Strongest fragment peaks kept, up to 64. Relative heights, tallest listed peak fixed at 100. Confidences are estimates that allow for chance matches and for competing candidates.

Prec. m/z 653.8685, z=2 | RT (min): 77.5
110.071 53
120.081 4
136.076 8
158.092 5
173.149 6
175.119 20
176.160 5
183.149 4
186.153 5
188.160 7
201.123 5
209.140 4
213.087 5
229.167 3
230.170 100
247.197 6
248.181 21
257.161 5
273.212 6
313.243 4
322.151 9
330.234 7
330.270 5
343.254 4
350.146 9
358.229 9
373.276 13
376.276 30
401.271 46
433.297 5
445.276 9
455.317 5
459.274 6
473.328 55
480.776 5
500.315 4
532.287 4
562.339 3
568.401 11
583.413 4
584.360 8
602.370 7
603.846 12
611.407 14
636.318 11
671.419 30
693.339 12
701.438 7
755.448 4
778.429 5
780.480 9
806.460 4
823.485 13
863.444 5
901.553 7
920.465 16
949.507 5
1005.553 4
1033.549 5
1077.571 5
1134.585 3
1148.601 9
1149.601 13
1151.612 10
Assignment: (+229.16)-QYDGIGGLVR (prob. 0.99)
Monoisotopic mass: 1305.7244 Da | Error: -1.5 ppm | Explained intensity: 33% | Bonds covered: 7 of 9 | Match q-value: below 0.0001 | From protein: Ryanodine receptor 2 (Ryr2, E9Q401) | Residues: 2090-2099 | Measured neutral mass: 1305.722 Da | Order taken from the database: Y2-D3, I5-G6
Fragment annotation:
y1 +R	175.119
y7	671.419
y9 +YD	949.507
b1 +(+229.16)-Q	358.229
b3 +YD	636.318
b4 +G	693.339
b6 +IG	863.444
b7 +G	920.465
b8 +L	1033.549
y1-NH3	158.092
y2-NH3	257.161
a1	330.234
a8	1005.553
immonium Y	136.076
cleaved tag	230.170

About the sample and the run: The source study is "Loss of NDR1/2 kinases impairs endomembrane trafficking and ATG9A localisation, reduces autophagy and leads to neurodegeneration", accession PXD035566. The origin of the sample is Mus musculus. Hippocampus lysis, trypsin digestion, TMT 10-plex labelling, pooling, C18 cleanup, sequential TiO2/Fe-NTA phosphoenrichment (flow-through for total proteome), high-pH reversed-phase fractionation; DDA on Orbitrap Eclipse with HCD MS2 or SPS MS3. Experimental condition: strain: C57BL/6J background; material: hippocampus; time: postnatal day 20; extract: total proteome (phospho-enrichment flow-through), high-pH reversed-phase fraction; tmt mix: 5 control and 5 Ndr1/2 double knockout hippocampi; fraction: high-pH fraction 4. enzyme=trypsin. Instrument = Orbitrap Eclipse; fragmentation = HCD.